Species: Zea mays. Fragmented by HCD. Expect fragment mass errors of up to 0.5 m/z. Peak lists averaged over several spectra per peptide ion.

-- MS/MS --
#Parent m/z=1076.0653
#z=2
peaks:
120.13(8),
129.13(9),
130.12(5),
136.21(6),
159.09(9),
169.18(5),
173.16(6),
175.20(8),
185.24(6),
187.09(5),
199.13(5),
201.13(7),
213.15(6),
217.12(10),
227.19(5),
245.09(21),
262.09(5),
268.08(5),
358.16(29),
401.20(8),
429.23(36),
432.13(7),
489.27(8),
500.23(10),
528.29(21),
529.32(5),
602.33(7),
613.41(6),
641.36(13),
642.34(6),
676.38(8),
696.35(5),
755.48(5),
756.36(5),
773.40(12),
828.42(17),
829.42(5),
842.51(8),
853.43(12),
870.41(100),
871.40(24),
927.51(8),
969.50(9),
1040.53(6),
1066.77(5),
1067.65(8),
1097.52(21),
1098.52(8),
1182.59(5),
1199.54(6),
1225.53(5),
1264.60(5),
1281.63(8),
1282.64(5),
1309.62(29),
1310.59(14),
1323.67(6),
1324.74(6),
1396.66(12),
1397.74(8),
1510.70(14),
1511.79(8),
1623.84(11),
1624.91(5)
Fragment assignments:
y1: 175.20
y6: 676.38
y7: 773.40
y8: 870.41
y9: 969.50
y10: 1040.53
y11: 1097.52
y13: 1309.62
y14: 1396.66
y15: 1510.70
y16: 1623.84
b2: 245.09
b3: 358.16
b4: 429.23
b5: 528.29
b6: 641.36
b7: 755.48
b8: 842.51
b12: 1182.59
b13: 1281.63
y8-17: 853.43
b2-18: 227.19
b13-17: 1264.60
a2: 217.12
a4: 401.20
a5: 500.23
a6: 613.41
imm F: 120.13
b5 M+1: 529.32
b6 M+1: 642.34
y8 M+1: 871.40
y11 M+1: 1098.52
b13 M+1: 1282.64
y13 M+1: 1310.59
y14 M+1: 1397.74
y15 M+1: 1511.79
y16 M+1: 1624.91
Candidates:
1. PFLAVLNSPDGAVPPPGFAER, probability 99%
Theoretical neutral mass: 2150.1160 Da; Intensity explained: 75%